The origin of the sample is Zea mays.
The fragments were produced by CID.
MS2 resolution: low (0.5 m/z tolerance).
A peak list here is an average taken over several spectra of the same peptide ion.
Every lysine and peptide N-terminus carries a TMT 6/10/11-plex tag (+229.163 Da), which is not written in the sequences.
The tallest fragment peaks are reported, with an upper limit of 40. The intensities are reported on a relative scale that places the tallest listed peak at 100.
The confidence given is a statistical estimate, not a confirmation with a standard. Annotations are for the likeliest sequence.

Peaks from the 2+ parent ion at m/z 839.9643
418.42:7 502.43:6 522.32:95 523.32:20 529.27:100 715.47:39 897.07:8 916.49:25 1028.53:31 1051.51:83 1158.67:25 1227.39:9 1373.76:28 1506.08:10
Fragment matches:
y4: 522.32
y9: 1051.51
b3 +EGL: 529.27
b5 +VS: 715.47
b8 +EAI: 1028.53
b11-H2O: 1373.76
y4+i: 523.32
Rank 1: EGLVSEAIESFIR
Posterior probability: 0.99
Elemental formula: C72[13C]4H124N17[15N]O24
Calculated mass: 1677.9140 Da
Explained intensity: 81%
Cleavages seen: 5 of 12